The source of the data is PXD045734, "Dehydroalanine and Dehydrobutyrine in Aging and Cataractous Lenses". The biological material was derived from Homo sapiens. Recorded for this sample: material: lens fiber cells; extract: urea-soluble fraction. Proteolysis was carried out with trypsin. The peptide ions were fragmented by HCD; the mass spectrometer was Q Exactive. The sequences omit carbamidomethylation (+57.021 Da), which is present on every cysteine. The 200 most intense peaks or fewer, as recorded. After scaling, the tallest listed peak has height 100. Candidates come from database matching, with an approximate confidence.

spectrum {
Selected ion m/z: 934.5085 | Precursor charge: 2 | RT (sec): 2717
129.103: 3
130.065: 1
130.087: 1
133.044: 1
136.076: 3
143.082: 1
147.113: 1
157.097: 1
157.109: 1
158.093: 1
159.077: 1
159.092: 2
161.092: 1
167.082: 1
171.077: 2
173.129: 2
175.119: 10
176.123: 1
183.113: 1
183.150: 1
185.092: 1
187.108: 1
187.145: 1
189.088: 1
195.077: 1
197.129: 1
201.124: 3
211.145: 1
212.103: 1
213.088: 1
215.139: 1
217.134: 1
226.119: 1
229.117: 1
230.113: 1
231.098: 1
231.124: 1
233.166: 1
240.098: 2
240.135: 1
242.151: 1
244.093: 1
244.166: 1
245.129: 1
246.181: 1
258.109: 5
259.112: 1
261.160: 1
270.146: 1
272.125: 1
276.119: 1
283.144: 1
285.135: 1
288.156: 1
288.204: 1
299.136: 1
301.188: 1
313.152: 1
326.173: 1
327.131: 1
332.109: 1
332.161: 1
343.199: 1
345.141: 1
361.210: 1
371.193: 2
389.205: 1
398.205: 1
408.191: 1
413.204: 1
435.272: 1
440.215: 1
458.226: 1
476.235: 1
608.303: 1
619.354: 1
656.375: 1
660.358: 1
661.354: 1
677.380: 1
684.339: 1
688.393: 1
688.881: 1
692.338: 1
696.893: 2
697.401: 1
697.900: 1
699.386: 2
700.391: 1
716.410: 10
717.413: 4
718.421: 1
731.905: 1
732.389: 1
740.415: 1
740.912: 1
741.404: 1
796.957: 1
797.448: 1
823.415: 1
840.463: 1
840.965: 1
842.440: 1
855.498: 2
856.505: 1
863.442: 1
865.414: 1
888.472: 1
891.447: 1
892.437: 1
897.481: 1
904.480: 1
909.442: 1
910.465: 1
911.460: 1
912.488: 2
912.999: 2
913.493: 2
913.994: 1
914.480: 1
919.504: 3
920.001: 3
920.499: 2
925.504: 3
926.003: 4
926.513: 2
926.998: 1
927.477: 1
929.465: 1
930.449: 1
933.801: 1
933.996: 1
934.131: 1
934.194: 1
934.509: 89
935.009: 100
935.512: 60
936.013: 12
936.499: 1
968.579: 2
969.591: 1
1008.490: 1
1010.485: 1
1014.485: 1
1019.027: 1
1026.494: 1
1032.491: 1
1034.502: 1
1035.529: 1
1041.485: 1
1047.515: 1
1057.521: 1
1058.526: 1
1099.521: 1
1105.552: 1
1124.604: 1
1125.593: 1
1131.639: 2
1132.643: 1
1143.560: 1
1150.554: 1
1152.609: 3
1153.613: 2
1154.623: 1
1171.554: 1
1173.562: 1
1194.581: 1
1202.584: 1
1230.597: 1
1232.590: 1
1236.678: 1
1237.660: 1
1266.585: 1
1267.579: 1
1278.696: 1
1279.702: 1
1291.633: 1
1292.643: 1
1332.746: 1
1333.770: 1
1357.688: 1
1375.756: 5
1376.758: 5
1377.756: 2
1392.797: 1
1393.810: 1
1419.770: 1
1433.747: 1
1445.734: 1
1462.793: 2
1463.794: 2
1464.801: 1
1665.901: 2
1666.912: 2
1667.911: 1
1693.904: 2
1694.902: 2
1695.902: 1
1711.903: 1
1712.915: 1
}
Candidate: STSLSPFYLRPPSFLR (90%)
Modifications: none
Formula: C88H134N22O23
Theoretical neutral mass: 1866.9992 Da
Backbone bonds with an ion: 9 of 15
From protein: Alpha-crystallin B chain (CRYAB, P02511)
Protein positions: 41-56
Precursor neutral mass: 1867.002 Da
Specificity: one end was not made by the enzyme
Peaks accounted for: imm. Y 136.08, internal SP-CO 157.10, y1-H2O 157.11, y1-NH3 158.09, a2 161.09, internal SP-H2O 167.08, b2-H2O 171.08, internal SL-CO 173.13, y1 175.12, y1 isotope 176.12, internal SL-H2O 183.11, internal SP 185.09, b2 189.09, internal SL 201.12, internal PF-CO 217.13, internal FL-CO 233.17, internal PF 245.13, b3-H2O 258.11, b3-H2O isotope 259.11, internal FL 261.16, internal SLS-H2O 270.15, b3 276.12, internal SLS 288.16, y2 288.20, internal SPF 332.16, a4 361.21, b4-H2O 371.19, b4 389.21, internal PFY 408.19, y3 435.27, b5-H2O 458.23, b5 476.24, y5 619.35, internal PFYLR 677.38, y11-NH3 2+ 688.39, y11 2+ 696.89, y11 2+ isotope 697.40, y11 2+ 2nd isotope 697.90, y6-NH3 699.39, y6-NH3 isotope 700.39, y6 716.41, y6 isotope 717.41, y6 2nd isotope 718.42, y12-NH3 2+ 731.91, y12 2+ 740.42, y12 2+ isotope 740.91, y13 2+ 796.96, y14 2+ 840.46, y14 2+ isotope 840.97, y7-NH3 855.50, y7-NH3 isotope 856.51, b8-H2O 865.41, precursor-H2O 2+ 925.50, precursor-NH3 2+ 926.00, precursor 2+ 934.51, precursor 2+ isotope 935.01, precursor 2+ 2nd isotope 935.51, precursor 2+ 3rd isotope 936.01, y8-NH3 968.58, y8-NH3 isotope 969.59, y9-NH3 1131.64, y9-NH3 isotope 1132.64, b10 1152.61, b10 isotope 1153.61, b10 2nd isotope 1154.62, y10-NH3 1278.70, y10-NH3 isotope 1279.70, y11-NH3 1375.76, y11-NH3 isotope 1376.76, y11-NH3 2nd isotope 1377.76, y11 1392.80, y11 isotope 1393.81, b13 1433.75, y12-NH3 1462.79, y12-NH3 isotope 1463.79, y12-NH3 2nd isotope 1464.80, a15 1665.90, a15 isotope 1666.91, a15 2nd isotope 1667.91, b15 1693.90, b15 isotope 1694.90, b15 2nd isotope 1695.90